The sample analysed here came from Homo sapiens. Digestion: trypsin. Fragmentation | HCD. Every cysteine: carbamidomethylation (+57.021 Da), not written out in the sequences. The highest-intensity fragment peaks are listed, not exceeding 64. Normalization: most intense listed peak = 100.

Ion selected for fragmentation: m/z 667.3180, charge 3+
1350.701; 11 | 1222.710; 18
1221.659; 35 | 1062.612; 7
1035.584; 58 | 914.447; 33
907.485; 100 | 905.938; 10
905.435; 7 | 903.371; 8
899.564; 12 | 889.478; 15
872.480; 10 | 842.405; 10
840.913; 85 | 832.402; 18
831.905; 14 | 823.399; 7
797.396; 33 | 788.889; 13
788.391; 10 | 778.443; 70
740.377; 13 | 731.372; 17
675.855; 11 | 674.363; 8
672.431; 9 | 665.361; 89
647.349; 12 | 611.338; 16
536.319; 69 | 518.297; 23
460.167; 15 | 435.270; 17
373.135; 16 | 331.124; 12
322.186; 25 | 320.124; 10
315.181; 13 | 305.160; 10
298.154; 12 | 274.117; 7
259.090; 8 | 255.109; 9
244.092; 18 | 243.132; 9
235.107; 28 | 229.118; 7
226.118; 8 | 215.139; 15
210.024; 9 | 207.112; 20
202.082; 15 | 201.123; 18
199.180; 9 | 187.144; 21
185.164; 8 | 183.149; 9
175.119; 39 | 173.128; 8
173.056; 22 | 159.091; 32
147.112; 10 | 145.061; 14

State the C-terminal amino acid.
Arginine, written R.

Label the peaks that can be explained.
175.119 y1; 322.186 y2; 435.270 y3; 536.319 y4; 665.361 y5; 778.443 y6; 907.485 y7; 1035.584 y8; 518.297 y8(2+); 1221.659 y9; 611.338 y9(2+); 1350.701 y10; 675.855 y10(2+); 740.377 y11(2+); 797.396 y12(2+); 840.913 y13(2+); 914.447 y14(2+); 173.056 b2; 320.124 b3; 305.160 y2-17; 647.349 y5-18; 889.478 y7-18; 731.372 y11-18(2+); 788.391 y12-18(2+); 788.889 y12-17(2+); 831.905 y13-18(2+); 832.402 y13-17(2+); 905.435 y14-18(2+); 905.938 y14-17(2+); 145.061 a2; 187.144 int TL-28; 202.082 int SN; 207.112 int FS-28; 215.139 int TL; 235.107 int FS; 243.132 int EL; 244.092 int NE; 259.090 int EE; 315.181 int WK; 331.124 int SNE; 373.135 int NEE; 460.167 int SNEE; 159.091 imm(W)

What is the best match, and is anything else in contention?
GN(deam)FSNEEWKELETLFR
Posterior probability: 99%

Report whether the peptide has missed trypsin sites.
The count is 1, after K9.

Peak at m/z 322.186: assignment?
m/z 322.186 is labelled y2, which refers to the last 2 residues (FR), charge 1+.